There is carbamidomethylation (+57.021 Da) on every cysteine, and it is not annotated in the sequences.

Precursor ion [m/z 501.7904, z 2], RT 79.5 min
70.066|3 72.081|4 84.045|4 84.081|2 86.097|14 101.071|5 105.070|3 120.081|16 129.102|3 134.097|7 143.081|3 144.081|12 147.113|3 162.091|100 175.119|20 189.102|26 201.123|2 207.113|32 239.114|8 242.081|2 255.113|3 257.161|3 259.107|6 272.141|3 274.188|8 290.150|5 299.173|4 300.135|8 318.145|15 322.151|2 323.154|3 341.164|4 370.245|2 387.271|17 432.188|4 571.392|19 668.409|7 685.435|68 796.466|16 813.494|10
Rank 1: (+42.01)-FQNALLVR
Certainty: tentative
Also possible: (+42.01)-FQNALIVR, tentative
Precursor neutral mass: 1001.566 Da
Peak assignments for the first candidate:
72.081	imm. V
84.045	imm. Q-NH3
86.097	imm. L/I
101.071	imm. Q
120.081	imm. F
162.091	a1
175.119	y1
257.161	y2-NH3
274.188	y2
290.150	a2
299.173	NAL internal
300.135	b2-H2O
318.145	b2
370.245	y3-NH3
387.271	y3
432.188	b3
571.392	y5
668.409	y6-NH3
685.435	y6
796.466	y7-NH3
813.494	y7

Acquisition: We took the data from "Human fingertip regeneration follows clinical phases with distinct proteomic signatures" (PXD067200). The biological source of the sample is Homo sapiens. Recorded for this sample: material: wound fluid; clinical group: fingertip amputation wound; treatment: silicone finger cap. The digesting enzyme was trypsin. The mass spectrometer used for acquisition was Q Exactive HF.